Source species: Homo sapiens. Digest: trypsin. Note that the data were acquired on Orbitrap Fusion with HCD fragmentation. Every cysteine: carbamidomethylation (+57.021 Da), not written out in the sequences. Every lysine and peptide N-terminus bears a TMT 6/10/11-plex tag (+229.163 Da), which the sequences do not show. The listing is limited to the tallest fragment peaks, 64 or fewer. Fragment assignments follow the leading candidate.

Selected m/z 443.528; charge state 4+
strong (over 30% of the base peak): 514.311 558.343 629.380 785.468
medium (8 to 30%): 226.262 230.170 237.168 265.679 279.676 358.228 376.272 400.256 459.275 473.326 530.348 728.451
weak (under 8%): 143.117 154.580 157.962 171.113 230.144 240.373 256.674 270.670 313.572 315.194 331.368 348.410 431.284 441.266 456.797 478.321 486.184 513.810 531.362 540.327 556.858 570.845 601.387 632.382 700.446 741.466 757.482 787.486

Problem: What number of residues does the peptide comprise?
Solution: 10 amino acid residues.

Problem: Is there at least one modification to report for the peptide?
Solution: Nope.

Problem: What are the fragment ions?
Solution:
m/z 376.272: y1
m/z 473.326: y2
m/z 237.168: y2++
m/z 530.348: y3
m/z 265.679: y3++
m/z 400.256: b3++
m/z 456.797: b4++
m/z 514.311: b5++
m/z 570.845: b6++
m/z 230.170: whole tag

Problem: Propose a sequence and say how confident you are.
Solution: {"KPDIDITGPK": 0.99}

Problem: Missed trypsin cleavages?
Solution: The peptide contains none.

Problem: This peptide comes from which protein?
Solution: Neuroblast differentiation-associated protein AHNAK (AHNAK, Q09666), residues 3375 to 3384.

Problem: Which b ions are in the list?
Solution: b3, b4, b5 and b6.

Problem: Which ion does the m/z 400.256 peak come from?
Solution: m/z 400.256: b3++, the first 3 residues (KPD), charge 2+.